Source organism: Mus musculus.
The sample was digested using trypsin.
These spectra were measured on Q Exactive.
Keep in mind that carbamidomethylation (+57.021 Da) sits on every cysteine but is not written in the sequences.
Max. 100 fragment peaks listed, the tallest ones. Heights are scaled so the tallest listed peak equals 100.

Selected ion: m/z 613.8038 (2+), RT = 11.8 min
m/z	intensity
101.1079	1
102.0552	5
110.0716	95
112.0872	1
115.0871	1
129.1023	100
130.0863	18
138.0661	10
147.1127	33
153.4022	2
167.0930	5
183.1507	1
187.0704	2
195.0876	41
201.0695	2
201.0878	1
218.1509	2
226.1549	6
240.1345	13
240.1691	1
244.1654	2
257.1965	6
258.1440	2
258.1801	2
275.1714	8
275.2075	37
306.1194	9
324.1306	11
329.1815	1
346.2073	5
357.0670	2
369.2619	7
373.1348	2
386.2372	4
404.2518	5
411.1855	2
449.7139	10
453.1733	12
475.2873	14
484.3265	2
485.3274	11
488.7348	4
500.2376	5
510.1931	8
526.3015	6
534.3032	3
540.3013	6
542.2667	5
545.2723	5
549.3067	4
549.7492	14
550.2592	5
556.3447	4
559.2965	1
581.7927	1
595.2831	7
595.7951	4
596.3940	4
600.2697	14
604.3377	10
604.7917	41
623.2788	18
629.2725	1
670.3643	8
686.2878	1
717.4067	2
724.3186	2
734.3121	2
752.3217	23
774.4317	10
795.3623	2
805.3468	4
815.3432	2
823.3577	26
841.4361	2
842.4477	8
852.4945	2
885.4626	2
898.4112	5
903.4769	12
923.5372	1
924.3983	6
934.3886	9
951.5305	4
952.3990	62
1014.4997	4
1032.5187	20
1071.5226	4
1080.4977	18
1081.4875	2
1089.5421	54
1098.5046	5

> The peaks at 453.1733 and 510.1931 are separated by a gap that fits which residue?
The residue matching the gap of 57.0198 is glycine (G), residue mass 57.0215.

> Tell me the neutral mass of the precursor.
Subtract 1.00728 from the m/z and multiply the result by 2: 1225.593 Da.

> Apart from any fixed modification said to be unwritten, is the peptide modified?
No modification to report.

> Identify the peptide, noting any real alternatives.
HGEEGIEAEKK, 0.99

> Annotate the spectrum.
imm(K) = 101.1079, imm(E) = 102.0552, imm(H) = 110.0716, y1-H2O+ = 129.1023, y1-NH3+ = 130.0863, y1+ = 147.1127, a2+ = 167.0930, internal GE = 187.0704, b2+ = 195.0876, internal EA = 201.0878, internal EK-H2O = 240.1345, y2-H2O+ = 257.1965, internal EK = 258.1440, y2-NH3+ = 258.1801, y2+ = 275.2075, b3-H2O+ = 306.1194, b3+ = 324.1306, internal AEK = 329.1815, internal GEEG = 373.1348, y3-H2O+ = 386.2372, y3+ = 404.2518, b4+ = 453.1733, y4+ = 475.2873, b5+ = 510.1931, y10++ = 545.2723, a6+ = 595.2831, b6+ = 623.2788, y6+ = 717.4067, b7-H2O+ = 734.3121, b7+ = 752.3217, y7+ = 774.4317, a8+ = 795.3623, b8-H2O+ = 805.3468, b8+ = 823.3577, y8-H2O+ = 885.4626, y8+ = 903.4769, b9-H2O+ = 934.3886, b9+ = 952.3990, y9+ = 1032.5187, y10-H2O+ = 1071.5226, b10+ = 1080.4977, y10+ = 1089.5421
Probable second peptide in the scan: RAQGEKPLAGAK (2+, m/z 613.35): y2+ = 218.1509, y3+ = 275.1714, y4+ = 346.2073, b5+ = 542.2667, y6+ = 556.3447, b6+ = 670.3643, b9+ = 951.5305